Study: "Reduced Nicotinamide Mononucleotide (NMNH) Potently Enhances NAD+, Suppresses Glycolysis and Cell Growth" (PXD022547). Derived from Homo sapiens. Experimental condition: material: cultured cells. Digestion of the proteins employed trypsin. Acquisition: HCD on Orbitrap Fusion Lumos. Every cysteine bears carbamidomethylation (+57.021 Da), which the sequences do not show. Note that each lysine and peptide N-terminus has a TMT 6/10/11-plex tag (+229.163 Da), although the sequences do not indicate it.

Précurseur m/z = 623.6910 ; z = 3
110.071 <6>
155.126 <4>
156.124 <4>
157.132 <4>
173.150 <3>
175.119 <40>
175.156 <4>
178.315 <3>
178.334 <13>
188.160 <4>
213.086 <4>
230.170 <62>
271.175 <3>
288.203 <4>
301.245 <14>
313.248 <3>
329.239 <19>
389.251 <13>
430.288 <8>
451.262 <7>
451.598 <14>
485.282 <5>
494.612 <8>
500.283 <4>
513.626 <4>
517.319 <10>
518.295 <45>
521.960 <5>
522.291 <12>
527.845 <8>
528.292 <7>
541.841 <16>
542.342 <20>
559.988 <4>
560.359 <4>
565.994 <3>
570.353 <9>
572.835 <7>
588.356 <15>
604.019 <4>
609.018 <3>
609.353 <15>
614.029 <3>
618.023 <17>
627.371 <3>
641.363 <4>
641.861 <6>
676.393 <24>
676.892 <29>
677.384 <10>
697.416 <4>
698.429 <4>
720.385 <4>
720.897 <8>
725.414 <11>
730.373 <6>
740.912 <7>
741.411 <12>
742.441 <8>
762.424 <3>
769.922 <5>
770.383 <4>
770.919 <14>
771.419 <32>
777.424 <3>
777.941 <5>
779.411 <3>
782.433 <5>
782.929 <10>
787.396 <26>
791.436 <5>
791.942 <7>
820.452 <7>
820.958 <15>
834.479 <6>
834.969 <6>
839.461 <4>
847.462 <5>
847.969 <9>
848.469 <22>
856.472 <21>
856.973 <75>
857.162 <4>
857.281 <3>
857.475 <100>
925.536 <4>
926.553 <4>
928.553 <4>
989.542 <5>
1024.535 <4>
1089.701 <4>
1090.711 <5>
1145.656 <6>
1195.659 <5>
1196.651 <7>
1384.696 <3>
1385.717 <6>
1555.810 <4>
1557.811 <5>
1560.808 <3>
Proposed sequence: VTSAHKGPDETLR
P(correct): 99%
Modifications: only the fixed ones | Precursor mass error: -0.5 ppm | Bond coverage: 11 of 12 | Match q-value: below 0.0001 | Protein: Bifunctional phosphoribosylaminoimidazole carboxylase/phosphoribosylaminoimidazole succinocarboxamide synthetase (PAICS, P22234) | Position in protein: 299-311 | Species: Homo sapiens | Order taken from the database: P8-D9
Ions assigned:
immonium H: 110.071
y1: 175.119
tag ion: 230.170
y2-NH3: 271.175
y2: 288.203
a1: 301.245
b1: 329.239
y3: 389.251
b2: 430.288
y4-H2O: 500.283
b3: 517.319
y4: 518.295
b6(2+): 541.841
b6(2+) iso1: 542.342
a4: 560.359
b7(2+): 570.353
y8(2+): 572.835
b4: 588.356
internal-KGPD: 627.371
y9(2+): 641.363
y9(2+) iso1: 641.861
b9(2+): 676.393
b9(2+) iso1: 676.892
a5: 697.416
b5: 725.414
y6: 730.373
b10(2+): 740.912
b10(2+) iso1: 741.411
y12(2+): 770.919
b11-H2O(2+): 782.433
b11-NH3(2+): 782.929
y7: 787.396
b11(2+): 791.436
b11(2+) iso1: 791.942
b12-NH3(2+): 839.461